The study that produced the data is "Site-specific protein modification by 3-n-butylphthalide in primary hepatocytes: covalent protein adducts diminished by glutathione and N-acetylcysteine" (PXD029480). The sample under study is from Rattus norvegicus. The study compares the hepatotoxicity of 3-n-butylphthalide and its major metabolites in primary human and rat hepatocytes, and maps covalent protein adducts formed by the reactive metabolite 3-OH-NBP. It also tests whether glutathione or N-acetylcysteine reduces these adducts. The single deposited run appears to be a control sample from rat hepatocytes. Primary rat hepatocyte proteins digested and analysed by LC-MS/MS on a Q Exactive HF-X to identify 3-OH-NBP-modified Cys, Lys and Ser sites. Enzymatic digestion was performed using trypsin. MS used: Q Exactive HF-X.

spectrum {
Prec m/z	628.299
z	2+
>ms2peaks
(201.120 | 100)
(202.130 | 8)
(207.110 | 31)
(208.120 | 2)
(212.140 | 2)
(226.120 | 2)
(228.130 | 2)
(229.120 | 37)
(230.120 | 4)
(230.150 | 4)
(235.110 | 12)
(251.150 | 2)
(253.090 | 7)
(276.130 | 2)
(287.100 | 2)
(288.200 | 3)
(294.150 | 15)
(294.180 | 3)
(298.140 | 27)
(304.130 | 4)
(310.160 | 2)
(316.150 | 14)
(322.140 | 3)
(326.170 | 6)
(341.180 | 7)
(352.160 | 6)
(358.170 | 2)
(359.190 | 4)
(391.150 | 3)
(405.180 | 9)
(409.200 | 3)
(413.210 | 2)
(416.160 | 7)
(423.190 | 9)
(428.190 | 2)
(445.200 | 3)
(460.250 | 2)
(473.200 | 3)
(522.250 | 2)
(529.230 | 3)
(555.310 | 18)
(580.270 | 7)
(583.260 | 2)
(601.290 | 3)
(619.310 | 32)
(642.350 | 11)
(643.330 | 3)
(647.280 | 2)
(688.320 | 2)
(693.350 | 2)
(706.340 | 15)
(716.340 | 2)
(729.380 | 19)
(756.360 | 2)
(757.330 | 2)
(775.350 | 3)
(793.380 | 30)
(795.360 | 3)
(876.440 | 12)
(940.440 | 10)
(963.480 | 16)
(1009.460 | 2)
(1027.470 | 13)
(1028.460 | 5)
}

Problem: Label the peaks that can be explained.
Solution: a(2) 201.120, b(2) 229.120, y(2)-CH4SO 230.150, y(2) 294.150, b(3)-H2O 298.140, int(SFS-H2O) 304.130, y(5)++ 310.160, b(3) 316.150, int(SFS) 322.140, int(PVE) 326.170, y(3)-CH4SO 359.190, y(3)-H2O 405.180, y(3) 423.190, b(4)-H2O 445.200, y(4) 522.250, y(5)-CH4SO 555.310, y(5)-H2O 601.290, y(5) 619.310, y(6)-H2O 688.320, y(6) 706.340, y(7)-CH4SO 729.380, y(7)-H2O 775.350, y(7) 793.380, y(8)-CH4SO 876.440, y(8) 940.440, y(9)-CH4SO 963.480, y(9)-H2O 1009.460, y(9) 1027.470

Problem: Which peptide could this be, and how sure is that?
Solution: DLSFSSPVEM[+15.9949]K
Probability: 0.99

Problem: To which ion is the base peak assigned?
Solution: The ion at m/z 201.120 is a(2), corresponding to the first 2 residues (DL), charge 1+, minus CO.

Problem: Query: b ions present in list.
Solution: b2 and b3.

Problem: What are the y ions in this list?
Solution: y2, y3, y4, y5, y6, y7, y8 and y9.

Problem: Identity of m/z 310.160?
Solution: It is y(5)++ at m/z 310.160: the last 5 residues (PVEMK), charge 2+.